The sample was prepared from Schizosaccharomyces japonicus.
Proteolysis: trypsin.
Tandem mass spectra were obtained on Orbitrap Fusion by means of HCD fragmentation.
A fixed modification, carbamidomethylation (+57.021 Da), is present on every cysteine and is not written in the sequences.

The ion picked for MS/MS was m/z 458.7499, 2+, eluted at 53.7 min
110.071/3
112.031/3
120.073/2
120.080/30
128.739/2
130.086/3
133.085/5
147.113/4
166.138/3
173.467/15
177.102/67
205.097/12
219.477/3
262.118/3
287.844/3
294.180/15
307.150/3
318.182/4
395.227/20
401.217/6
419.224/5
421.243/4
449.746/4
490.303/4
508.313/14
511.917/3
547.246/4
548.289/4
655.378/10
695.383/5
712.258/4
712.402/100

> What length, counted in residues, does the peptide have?
It has 8 residues.

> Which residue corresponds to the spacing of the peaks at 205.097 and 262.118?
A gap of 57.021 fits glycine (G), residue mass 57.021.

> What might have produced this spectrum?
GFGFLTFK (confidence 99%)

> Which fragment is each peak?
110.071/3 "n/a"
112.031/3 "n/a"
120.073/2 "n/a"
120.080/30 "imm(F)"
128.739/2 "n/a"
130.086/3 "y1-NH3"
133.085/5 "n/a"
147.113/4 "y1"
166.138/3 "n/a"
173.467/15 "n/a"
177.102/67 "a2"
205.097/12 "b2"
219.477/3 "n/a"
262.118/3 "b3"
287.844/3 "n/a"
294.180/15 "y2"
307.150/3 "n/a"
318.182/4 "internal-GFL"
395.227/20 "y3"
401.217/6 "n/a"
419.224/5 "n/a"
421.243/4 "n/a"
449.746/4 "parent-H2O^2"
490.303/4 "y4-H2O"
508.313/14 "y4"
511.917/3 "n/a"
547.246/4 "n/a"
548.289/4 "n/a"
655.378/10 "y5"
695.383/5 "n/a"
712.258/4 "n/a"
712.402/100 "y6"

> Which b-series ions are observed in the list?
b2 and b3.

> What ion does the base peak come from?
The peak at m/z 712.402 comes from y6, that is, the last 6 residues (GFLTFK), charge 1+.